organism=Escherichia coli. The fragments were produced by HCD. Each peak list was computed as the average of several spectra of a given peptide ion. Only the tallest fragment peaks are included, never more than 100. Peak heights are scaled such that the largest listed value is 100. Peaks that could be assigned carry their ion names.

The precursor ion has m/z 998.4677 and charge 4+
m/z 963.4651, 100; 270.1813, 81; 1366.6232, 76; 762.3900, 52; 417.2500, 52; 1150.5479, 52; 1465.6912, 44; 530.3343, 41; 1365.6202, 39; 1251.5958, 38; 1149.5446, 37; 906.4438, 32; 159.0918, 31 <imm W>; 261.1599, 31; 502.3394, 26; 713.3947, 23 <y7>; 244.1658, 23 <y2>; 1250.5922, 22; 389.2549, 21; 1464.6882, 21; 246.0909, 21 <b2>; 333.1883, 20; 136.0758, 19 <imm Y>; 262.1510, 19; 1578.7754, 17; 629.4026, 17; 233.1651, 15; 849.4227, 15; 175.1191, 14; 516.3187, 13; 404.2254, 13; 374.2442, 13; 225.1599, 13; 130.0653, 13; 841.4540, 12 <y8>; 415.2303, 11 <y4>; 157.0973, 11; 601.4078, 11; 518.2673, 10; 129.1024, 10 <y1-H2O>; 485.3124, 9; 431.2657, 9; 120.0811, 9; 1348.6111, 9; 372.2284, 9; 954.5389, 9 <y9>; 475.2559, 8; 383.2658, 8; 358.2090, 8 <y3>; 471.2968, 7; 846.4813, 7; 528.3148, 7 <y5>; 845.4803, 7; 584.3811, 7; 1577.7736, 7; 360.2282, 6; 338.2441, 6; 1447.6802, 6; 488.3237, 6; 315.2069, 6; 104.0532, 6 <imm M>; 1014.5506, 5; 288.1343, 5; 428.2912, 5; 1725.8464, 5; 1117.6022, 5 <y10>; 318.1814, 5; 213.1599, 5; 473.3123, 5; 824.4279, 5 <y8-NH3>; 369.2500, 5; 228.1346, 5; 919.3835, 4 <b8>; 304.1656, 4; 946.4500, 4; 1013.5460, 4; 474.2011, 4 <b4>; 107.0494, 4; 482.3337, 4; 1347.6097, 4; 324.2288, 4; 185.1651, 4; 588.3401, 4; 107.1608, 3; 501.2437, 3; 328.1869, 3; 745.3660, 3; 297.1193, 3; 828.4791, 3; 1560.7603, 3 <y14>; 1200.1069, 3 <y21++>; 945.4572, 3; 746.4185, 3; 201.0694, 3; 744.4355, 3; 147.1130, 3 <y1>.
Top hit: MNIDTDTQWATWEGVLN[+0.9840]YYKENEAYLQGQLGNPK (prob. 0.65); MNIDTDTQWATWEGVLNYYKEN[+0.9840]EAYLQGQLGNPK (prob. 0.20)
The doubt is over which residue is modified.